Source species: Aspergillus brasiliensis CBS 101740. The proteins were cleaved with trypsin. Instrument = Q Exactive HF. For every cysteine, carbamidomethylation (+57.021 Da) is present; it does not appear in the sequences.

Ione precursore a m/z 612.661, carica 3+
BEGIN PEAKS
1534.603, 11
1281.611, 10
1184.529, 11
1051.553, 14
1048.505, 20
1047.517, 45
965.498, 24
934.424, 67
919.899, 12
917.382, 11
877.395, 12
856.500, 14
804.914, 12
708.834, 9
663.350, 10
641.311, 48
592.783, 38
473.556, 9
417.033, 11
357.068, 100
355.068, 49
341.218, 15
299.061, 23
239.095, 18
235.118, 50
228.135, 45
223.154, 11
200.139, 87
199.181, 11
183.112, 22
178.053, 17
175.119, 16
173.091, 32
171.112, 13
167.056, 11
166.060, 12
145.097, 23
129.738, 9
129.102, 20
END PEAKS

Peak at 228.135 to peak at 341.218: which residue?
Peak-to-peak difference 113.083; matches leucine or isoleucine (L/I), residue mass 113.084.

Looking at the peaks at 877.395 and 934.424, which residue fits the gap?
That is a gap of 57.029, so it matches glycine (G) (residue mass 57.021).

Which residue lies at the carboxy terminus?
Arginine, R.

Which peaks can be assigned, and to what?
- y1, 175.119
- y8, 877.395
- y9, 934.424
- y10, 1047.517
- y11 2+, 592.783
- y12, 1281.611
- y12 2+, 641.311
- y15 2+, 804.914
- b2, 228.135
- b3, 341.218
- y9-NH3, 917.382
- a2, 200.139
- internal IG, 171.112
- internal PH, 235.118

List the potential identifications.
* NLILTPHIGGSTEEAQR (confidence 99%)